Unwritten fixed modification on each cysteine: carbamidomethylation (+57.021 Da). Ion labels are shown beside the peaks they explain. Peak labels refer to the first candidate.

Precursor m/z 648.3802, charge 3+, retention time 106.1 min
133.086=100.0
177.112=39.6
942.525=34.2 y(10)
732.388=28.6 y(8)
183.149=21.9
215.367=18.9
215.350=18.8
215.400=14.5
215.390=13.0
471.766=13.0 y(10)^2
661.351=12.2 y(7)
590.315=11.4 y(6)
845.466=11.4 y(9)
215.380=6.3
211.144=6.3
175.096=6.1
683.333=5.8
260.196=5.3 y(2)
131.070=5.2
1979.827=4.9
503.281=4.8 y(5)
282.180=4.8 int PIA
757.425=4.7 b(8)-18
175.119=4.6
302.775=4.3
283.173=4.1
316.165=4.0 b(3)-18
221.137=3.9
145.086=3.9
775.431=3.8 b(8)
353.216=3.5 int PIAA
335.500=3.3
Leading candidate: FSVLTAVGLLPIAASGADIK
Match probability: 90%
PTMs: none | Elemental formula: C90H151N21O26 | Precursor error: +2.5 ppm | Explained intensity: 33% | Cleavages seen: 8 of 19 | Precursor neutral mass: 1942.119 Da | Stretches of unproven order: F1-G8, G16-D18, I19-K20

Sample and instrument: Cleavage enzyme: trypsin. What were the spectra measured on? Q Exactive.